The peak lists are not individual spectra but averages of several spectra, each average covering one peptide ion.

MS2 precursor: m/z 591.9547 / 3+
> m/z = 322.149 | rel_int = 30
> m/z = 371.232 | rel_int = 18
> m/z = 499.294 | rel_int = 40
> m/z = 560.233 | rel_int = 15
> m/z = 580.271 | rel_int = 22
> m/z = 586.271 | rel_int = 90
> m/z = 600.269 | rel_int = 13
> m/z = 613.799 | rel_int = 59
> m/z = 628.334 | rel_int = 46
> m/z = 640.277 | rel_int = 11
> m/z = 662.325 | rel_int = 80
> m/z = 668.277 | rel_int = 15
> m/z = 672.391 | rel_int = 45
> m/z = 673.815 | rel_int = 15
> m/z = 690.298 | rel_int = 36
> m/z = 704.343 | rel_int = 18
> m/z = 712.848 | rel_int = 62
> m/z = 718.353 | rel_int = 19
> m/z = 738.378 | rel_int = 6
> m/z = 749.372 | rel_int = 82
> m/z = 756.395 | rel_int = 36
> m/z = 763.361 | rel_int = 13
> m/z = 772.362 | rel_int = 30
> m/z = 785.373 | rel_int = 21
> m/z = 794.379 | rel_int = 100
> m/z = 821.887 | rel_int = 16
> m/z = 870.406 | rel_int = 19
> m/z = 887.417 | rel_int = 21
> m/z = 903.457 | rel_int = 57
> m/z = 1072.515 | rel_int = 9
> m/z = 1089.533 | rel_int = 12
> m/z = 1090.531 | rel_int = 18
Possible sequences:
1) WYTPHWFQEQVPR [secure]
Backbone bonds with an ion: 10 of 12
Assignments:
m/z 794.38: y12^2
m/z 586.27: p-17^3
m/z 662.33: y10^2
m/z 712.85: y11^2
m/z 613.80: y9^2
m/z 903.46: y7
m/z 628.33: y5
m/z 499.29: y4
m/z 756.40: y6
m/z 322.15: a2
m/z 785.37: y12-18^2
m/z 887.42: p^2
m/z 371.23: y3
m/z 1089.53: y8
m/z 1072.52: y8-17
m/z 738.38: y6-18

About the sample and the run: The sample originates from Zea mays. The method of fragmentation was CID.